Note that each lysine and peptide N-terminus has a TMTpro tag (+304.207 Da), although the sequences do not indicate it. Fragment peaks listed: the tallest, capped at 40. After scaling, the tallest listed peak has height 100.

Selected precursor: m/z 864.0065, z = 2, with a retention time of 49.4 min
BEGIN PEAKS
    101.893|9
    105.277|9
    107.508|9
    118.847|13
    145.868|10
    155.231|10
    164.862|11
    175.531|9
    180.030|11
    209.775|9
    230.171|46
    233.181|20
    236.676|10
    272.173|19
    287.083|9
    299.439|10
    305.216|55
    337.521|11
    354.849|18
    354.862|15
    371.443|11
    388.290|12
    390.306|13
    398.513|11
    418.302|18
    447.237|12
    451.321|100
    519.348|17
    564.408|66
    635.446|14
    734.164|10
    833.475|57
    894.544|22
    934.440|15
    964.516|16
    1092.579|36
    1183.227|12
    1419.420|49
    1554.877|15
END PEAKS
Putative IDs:
1. LTAQDMQAIK	0.99
Modified residues: only the fixed ones; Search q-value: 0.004; Precursor neutral mass: 1725.998 Da; Order not fixed by the main ion series: A3-D5
Fragment assignments:
305.216 intact tag
390.306 a1
418.302 b1
451.321 y1
519.348 b2
564.408 y2
635.446 y3
833.475 b5
894.544 y5
964.516 b6
1092.579 b7

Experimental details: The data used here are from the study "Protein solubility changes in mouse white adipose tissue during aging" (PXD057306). Sampled organism(s): Mus musculus. The study examines how protein solubility (the insoluble proteome) changes in mouse white adipose tissue with aging. Soluble and insoluble tissue fractions were labeled with 18-plex TMT, pooled into one mix, and analyzed as a series of basic pH reverse phase fractions. Conditions of this sample: run type: fraction series; material: white adipose tissue; fraction: basic pH reverse phase fraction 34. The peptides result from digestion with trypsin. Data were collected with HCD fragmentation on Q Exactive HF.